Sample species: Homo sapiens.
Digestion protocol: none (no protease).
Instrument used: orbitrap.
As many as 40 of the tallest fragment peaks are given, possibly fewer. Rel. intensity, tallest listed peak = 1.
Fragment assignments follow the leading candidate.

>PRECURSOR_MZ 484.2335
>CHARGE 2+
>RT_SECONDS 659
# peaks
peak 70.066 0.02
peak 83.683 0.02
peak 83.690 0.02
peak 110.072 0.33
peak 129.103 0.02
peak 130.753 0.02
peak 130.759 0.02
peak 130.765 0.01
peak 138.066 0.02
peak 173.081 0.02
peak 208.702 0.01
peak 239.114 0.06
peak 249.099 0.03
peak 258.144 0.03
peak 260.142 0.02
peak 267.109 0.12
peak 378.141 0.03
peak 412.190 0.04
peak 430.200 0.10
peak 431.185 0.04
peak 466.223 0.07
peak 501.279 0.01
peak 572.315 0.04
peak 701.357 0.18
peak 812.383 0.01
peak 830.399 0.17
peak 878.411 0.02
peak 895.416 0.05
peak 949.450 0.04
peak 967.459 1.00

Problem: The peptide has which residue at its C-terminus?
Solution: A, alanine.

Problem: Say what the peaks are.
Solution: 70.066: imm. P, 110.072: imm. H, 239.114: a2, 249.099: b2-H2O, 258.144: y3, 267.109: b2, 378.141: b3-H2O, 501.279: y5, 572.315: y6, 701.357: y7, 812.383: y8-H2O, 830.399: y8, 878.411: b8, 967.459: precursor

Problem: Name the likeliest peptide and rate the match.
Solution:
#1 HEEASRPAA, probability 0.99

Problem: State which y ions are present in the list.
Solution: y3, y5, y6, y7 and y8.

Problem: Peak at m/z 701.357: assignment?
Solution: At m/z 701.357 the ion is y7, which denotes the last 7 residues (EASRPAA), charge 1+.

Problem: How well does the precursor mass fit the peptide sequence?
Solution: That is an error of +0.6 ppm, since the calculated m/z is 484.2332.